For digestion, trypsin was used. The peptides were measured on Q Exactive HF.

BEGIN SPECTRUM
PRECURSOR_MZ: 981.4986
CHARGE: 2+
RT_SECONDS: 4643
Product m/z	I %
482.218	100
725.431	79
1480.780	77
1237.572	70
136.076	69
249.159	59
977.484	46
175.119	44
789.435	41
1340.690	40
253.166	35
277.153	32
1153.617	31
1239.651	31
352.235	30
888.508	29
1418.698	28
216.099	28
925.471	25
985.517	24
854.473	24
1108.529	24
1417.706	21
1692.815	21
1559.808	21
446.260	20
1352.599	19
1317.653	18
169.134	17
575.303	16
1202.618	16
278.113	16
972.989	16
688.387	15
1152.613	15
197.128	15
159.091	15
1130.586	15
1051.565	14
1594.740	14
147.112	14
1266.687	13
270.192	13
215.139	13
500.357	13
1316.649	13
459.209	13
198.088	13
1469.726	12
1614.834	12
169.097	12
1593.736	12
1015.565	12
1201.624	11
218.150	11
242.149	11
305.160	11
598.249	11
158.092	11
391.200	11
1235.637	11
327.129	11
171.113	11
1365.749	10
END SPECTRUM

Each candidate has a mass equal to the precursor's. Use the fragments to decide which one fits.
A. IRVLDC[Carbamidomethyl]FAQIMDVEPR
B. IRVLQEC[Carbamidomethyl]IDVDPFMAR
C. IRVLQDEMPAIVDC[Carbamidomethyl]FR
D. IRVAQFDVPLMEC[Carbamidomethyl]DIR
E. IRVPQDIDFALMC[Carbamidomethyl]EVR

It's C: IRVLQDEMPAIVDC[Carbamidomethyl]FR. Matched ions (b and y): 4 for A, 5 for B, 16 for C, 4 for D and 4 for E.

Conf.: 0.99
Fragment ions:
175.119,y1 +R
482.218,y3 +C[Carbamidomethyl]F
977.484,y8
1108.529,y9 +M
1237.572,y10 +E
1352.599,y11 +D
1593.736,y13 +LQ
1692.815,y14 +V
270.192,b2 +IR
725.431,b6
854.473,b7 +E
985.517,b8 +M
1153.617,b10 +PA
1266.687,b11 +I
1365.749,b12 +V
1480.780,b13 +D
158.092,y1-NH3
305.160,y2-NH3
253.166,b2-NH3
352.235,b3-NH3
972.989,precursor-NH3++
169.097,PA internal
242.149,LQ internal
1594.740,y13 isotope
Another precursor seems to contribute: LYNTETSTYVTLEDLAK, 2+, precursor 980.99. Ions: y1 147.112, y2 218.150, b2 277.153, b3 391.200, y4 446.260, y5 575.303, y6 688.387, y7 789.435, y8 888.508, y9 1051.565, y10 1152.613, y11 1239.651, y12 1340.690